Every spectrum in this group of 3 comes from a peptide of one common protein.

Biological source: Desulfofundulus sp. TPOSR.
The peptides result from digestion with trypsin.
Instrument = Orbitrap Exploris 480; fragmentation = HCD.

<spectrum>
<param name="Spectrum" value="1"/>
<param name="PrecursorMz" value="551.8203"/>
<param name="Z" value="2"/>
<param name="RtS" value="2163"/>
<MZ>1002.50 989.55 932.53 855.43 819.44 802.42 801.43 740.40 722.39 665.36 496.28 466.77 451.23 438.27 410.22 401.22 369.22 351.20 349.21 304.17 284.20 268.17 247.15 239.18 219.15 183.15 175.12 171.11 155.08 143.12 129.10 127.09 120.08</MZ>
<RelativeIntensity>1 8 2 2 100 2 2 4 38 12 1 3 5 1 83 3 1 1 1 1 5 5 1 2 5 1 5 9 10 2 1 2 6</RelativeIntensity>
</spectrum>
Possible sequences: {"LGLPGLTFER": "99%"}
Labelled peaks:
  175.12 y1
  304.17 y2
  451.23 y3
  665.36 y5
  722.39 y6
  819.44 y7
  410.22 y7^2
  932.53 y8
  466.77 y8^2
  989.55 y9
  171.11 b2
  284.20 b3
  438.27 b5
  801.43 y7-H2O
  802.42 y7-NH3
  401.22 y7-H2O^2
  143.12 a2
  127.09 internal-PG-CO
  155.08 internal-PG
  268.17 internal-GLP
  369.22 internal-PGLT
  120.08 imm F

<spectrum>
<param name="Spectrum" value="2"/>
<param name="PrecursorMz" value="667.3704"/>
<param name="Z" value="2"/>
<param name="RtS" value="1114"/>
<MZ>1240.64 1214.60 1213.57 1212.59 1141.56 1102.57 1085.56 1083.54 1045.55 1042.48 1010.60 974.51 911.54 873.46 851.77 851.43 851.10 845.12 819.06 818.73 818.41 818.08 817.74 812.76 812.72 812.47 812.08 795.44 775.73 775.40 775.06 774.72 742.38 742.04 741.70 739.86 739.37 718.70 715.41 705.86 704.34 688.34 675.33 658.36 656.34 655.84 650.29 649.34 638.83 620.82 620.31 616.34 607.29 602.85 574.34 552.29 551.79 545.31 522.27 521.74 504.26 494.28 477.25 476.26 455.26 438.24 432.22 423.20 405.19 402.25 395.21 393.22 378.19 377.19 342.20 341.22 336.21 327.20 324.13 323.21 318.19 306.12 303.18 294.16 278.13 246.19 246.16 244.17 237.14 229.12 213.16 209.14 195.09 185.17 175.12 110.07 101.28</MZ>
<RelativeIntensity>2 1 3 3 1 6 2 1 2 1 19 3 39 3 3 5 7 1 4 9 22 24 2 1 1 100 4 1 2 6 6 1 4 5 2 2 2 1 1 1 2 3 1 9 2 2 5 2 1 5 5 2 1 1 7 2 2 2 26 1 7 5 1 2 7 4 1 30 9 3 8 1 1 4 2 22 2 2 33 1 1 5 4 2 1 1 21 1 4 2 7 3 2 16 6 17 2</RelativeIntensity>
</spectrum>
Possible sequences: {"EGHVVPVALEGAR": "99%"}
Labelled peaks:
  175.12 y1
  246.16 y2
  303.18 y3
  432.22 y4
  545.31 y5
  616.34 y6
  715.41 y7
  812.47 y8
  911.54 y9
  1010.60 y10
  574.34 y11^2
  324.13 b3
  423.20 b4
  522.27 b5
  795.44 y8-NH3
  306.12 b3-H2O
  405.19 b4-H2O
  504.26 b5-H2O
  395.21 a4
  494.28 a5
  658.36 p-H2O^2
  195.09 internal-GH
  209.14 internal-HV-CO
  237.14 internal-HV
  294.16 internal-GHV
  336.21 internal-HVV
  110.07 imm H
Looks chimeric with: LVEVAEREGAEAVAHGATGKGNDQVR, 4+, precursor 666.60. Ions: b2 213.16, b3 342.20, y3 402.25, y6 688.34, y8 873.46, y9 974.51, y10 1045.55, y11 1102.57

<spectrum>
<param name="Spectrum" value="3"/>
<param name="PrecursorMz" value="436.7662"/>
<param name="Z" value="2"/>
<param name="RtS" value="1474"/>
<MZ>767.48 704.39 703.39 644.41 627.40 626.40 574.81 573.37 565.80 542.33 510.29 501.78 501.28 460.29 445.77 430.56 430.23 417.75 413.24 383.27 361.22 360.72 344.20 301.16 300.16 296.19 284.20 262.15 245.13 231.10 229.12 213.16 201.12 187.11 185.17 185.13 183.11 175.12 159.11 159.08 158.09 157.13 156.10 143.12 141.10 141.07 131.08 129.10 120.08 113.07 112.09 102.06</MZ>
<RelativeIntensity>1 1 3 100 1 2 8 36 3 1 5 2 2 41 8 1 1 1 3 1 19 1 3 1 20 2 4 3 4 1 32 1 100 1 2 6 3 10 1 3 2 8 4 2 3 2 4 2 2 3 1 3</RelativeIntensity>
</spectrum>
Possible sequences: {"DIALVVSR": "99%"}
Labelled peaks:
  175.12 y1
  262.15 y2
  361.22 y3
  460.29 y4
  573.37 y5
  644.41 y6
  229.12 b2
  300.16 b3
  413.24 b4
  158.09 y1-NH3
  245.13 y2-NH3
  344.20 y3-NH3
  626.40 y6-H2O
  201.12 a2
  157.13 internal-IA-CO
  159.11 internal-VS-CO
  185.13 internal-IA
  185.17 internal-LV-CO
  187.11 internal-VS
  213.16 internal-LV
  284.20 internal-ALV
  383.27 internal-ALVV
  112.09 imm R-NH3

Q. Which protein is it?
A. Phenylalanine--tRNA ligase beta subunit (pheT, A0A1M6F6K9, Desulfofundulus thermosubterraneus).

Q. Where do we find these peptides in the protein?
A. EGHVVPVALEGAR (86-98), LGLPGLTFER (639-648), DIALVVSR (722-729).

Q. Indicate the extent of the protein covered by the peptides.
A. 4% coverage, from 31 of 808 residues.